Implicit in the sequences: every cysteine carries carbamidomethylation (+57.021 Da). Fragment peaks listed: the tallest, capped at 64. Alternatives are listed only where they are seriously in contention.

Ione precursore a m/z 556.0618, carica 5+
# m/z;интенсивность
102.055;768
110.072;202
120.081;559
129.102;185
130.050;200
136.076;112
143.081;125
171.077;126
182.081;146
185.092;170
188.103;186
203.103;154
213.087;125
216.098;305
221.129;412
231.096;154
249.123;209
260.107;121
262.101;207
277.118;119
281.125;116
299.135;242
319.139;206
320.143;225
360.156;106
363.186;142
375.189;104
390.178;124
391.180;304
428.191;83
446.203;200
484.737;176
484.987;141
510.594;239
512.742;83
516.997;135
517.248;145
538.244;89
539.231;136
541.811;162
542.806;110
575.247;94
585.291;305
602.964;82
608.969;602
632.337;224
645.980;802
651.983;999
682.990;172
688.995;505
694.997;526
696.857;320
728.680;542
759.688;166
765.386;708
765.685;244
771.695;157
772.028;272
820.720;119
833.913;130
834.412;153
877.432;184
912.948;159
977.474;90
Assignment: NTTFETEEASHHEACVRLRPQTY - firm, 99%
Modified residues: only the fixed ones | Elemental formula: C117H178N36O41S | Theoretical neutral mass: 2775.2671 Da | Precursor mass error: +2.0 ppm | Explained intensity: 65% | Protein's organism: Homo sapiens | Precursor neutral mass: 2775.273 Da | Residues the ladder does not order: N1-T2, A14-T22
Labelled peaks:
* 651.983 = y16(3+)
* 102.055 = imm(E)
* 765.386 = y12(2+)
* 608.969 = y15(3+)
* 120.081 = imm(F)
* 728.680 = y18(3+)
* 694.997 = y17(3+)
* 221.129 = TF-28 internal
* 696.857 = y11(2+)
* 585.291 = y14(3+)
* 216.098 = b2
* 772.028 = y19(3+) isotope
* 299.135 = b3-18
* 510.594 = y12(3+)
* 632.337 = y10(2+)
* 249.123 = TF internal
* 110.072 = imm(H)
* 446.203 = b4-18
* 188.103 = a2
* 877.432 = y14(2+)
* 185.092 = TT-18 internal
* 912.948 = y15(2+)
* 771.695 = y19(3+)
* 203.103 = TT internal
* 231.096 = ET internal
* 834.412 = y13(2+) isotope
* 182.081 = y1
* 833.913 = y13(2+)
* 213.087 = ET-18 internal
* 260.107 = CV internal
* 820.720 = y20(3+)
* 277.118 = FE internal
* 136.076 = imm(Y)
* 575.247 = b5-18
* 977.474 = y16(2+)

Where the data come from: The sample analysed here came from Homo sapiens. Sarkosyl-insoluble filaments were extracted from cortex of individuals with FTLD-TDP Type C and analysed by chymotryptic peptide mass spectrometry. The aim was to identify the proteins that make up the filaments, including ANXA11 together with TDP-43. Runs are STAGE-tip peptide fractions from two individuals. Recorded for this sample: material: prefrontal cortex, sarkosyl-insoluble filament extract; clinical group: FTLD-TDP type C; extract: sarkosyl-insoluble, chymotrypsin digest; fraction: 2. Digestion was done with chymotrypsin. Fragment spectra were generated by HCD and measured on Q Exactive Plus.